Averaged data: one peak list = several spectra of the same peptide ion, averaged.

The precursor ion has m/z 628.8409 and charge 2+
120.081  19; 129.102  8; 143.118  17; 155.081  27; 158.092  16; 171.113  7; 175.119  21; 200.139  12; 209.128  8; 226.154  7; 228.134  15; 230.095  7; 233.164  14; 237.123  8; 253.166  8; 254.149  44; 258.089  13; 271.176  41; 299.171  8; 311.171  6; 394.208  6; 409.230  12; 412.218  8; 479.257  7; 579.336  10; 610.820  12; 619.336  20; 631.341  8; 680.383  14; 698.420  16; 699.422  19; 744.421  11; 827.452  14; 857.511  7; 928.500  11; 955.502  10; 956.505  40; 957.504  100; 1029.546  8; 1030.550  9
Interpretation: [+43.0058]-ALTTFTGLPHR
Probability correct: 99%
Lower-ranked matches: none close
Mods: carbamylation on the N-terminus
Elemental formula: C56H89N17O16
Calculated monoisotopic mass: 1255.6673 Da
Bonds covered: 7 of 10
Taxon: Escherichia coli
Ion assignments:
120.081  19 "imm(F)"; 129.102  8 "?"; 143.118  17 "?"; 155.081  27 "?"; 158.092  16 "y1-17"; 171.113  7 "?"; 175.119  21 "y1"; 200.139  12 "a2"; 209.128  8 "?"; 226.154  7 "?"; 228.134  15 "b2"; 230.095  7 "?"; 233.164  14 "?"; 237.123  8 "?"; 253.166  8 "?"; 254.149  44 "?"; 258.089  13 "?"; 271.176  41 "?"; 299.171  8 "?"; 311.171  6 "b3-18"; 394.208  6 "?"; 409.230  12 "y3"; 412.218  8 "b4-18"; 479.257  7 "?"; 579.336  10 "y5"; 610.820  12 "?"; 619.336  20 "?"; 631.341  8 "?"; 680.383  14 "y6"; 698.420  16 "?"; 699.422  19 "?"; 744.421  11 "?"; 827.452  14 "y7"; 857.511  7 "?"; 928.500  11 "y8"; 955.502  10 "?"; 956.505  40 "?"; 957.504  100 "?"; 1029.546  8 "y9"; 1030.550  9 "y9 M+1"

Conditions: Sample: Escherichia coli. Fragmentation type: HCD.